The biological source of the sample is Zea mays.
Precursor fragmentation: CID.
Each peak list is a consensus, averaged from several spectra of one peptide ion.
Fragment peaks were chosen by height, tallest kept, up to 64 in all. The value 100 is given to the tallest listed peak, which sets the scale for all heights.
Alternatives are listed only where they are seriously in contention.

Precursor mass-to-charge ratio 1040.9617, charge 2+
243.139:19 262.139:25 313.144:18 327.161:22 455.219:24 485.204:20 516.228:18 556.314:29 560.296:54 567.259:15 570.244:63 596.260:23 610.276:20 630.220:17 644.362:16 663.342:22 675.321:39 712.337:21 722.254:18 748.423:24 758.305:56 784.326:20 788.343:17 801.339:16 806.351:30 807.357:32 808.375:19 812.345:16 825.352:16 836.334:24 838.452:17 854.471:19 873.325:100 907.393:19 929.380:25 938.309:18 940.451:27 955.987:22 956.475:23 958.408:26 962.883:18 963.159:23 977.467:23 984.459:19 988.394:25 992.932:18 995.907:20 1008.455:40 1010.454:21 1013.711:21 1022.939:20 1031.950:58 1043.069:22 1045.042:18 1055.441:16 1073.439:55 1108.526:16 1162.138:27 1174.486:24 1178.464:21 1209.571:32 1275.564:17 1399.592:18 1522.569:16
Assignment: PAGTGADGMDTVTTMDAINDK
Posterior probability: 99%
Not ruled out: none found
Modifications: none
Calculated monoisotopic mass: 2079.9089 Da
Matched intensity: 39%
Order not shown by the fragments: P1-T4, G5-A6, G8-M9, T11-V12, A17-N19, D20-K21
Annotated peaks: 262.14 y2 | 327.16 b4 | 455.22 b6 | 560.30 y5 | 570.24 b7 | 675.32 y6 | 758.31 b9 | 788.34 y7-H2O | 806.35 y7 | 873.33 b10 | 907.39 y8 | 1008.46 y9 | 1031.95 p-H2O^2 | 1055.44 b12-H2O | 1073.44 b12 | 1174.49 b13